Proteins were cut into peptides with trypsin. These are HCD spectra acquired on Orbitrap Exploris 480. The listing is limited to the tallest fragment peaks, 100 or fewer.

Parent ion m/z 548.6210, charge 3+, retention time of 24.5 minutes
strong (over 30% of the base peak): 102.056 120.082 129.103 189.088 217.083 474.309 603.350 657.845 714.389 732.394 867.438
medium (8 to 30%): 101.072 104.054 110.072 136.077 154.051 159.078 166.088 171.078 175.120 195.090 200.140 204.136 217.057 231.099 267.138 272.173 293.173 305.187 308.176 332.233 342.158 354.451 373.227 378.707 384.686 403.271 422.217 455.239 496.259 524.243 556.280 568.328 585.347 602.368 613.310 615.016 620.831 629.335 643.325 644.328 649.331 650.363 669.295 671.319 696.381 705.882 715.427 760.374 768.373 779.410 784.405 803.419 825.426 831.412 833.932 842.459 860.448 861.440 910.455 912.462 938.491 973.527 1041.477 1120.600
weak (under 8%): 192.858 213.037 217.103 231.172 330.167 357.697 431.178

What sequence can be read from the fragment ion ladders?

Precursor (3+) at m/z 548.6210: neutral mass 1642.841 Da.

The y-ion series, read from the C-terminus, with a start of 19.018 (water plus a proton):
y2 204.136: +185.118 = perhaps G + K (order unknown)
y3 332.233: +128.097 = K
y4 403.271: +71.038 = A
y5 474.309: +71.038 = A
y6 603.350: +129.041 = E
y7 732.394: +129.044 = E
y8 860.448: +128.054 = Q
y9 973.527: +113.079 = L/I
y10 1120.600: +147.073 = F
How far from the last y ion to MH+? 523.25 = a gap of unknown composition

In the b series, reading runs from the N-terminus and begins at a proton (1.007):
b2 217.083: +216.076 = perhaps C + L/I, or D + T, or E + S (order unknown)
b3 330.167: +113.084 = L/I
b5 524.243: +194.076 = perhaps G + H (order unknown)
b6 671.319: +147.076 = F
b7 784.405: +113.086 = L/I
b8 912.462: +128.057 = Q

These steps get as far as [gap 216.076]L[gap 194.076]FLQEEAAK[gap 185.118], leaving the gaps open. L = Leu or Ile.

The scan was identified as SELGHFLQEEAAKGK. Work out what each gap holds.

216.076 = SE (calculated 216.075)
194.076 = GH (calculated 194.080)
185.118 = GK (calculated 185.116)
Calculated mass 1642.831 Da; observed 1642.841 Da.

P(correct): 99%
Assignments:
204.136  y2 +GK
332.233  y3 +K
403.271  y4 +A
474.309  y5 +A
603.350  y6 +E
732.394  y7 +E
860.448  y8 +Q
973.527  y9 +L
1120.600  y10 +F
629.335  y11^2 +H
657.845  y12^2 +G
714.389  y13^2 +L
217.083  b2 +SE
330.167  b3 +L
524.243  b5 +GH
671.319  b6 +F
784.405  b7 +L
912.462  b8 +Q
129.103  y1-H2O
585.347  y6-H2O
293.173  y6-H2O^2
357.697  y7-H2O^2
422.217  y8-NH3^2
620.831  y11-NH3^2
649.331  y12-NH3^2
705.882  y13-NH3^2
189.088  a2
643.325  a6
195.090  int(GH)
200.140  int(AK)
308.176  int(LGH)
342.158  int(GHF)
455.239  int(LGHF)
101.072  immonium Q
102.056  immonium E
110.072  immonium H
120.082  immonium F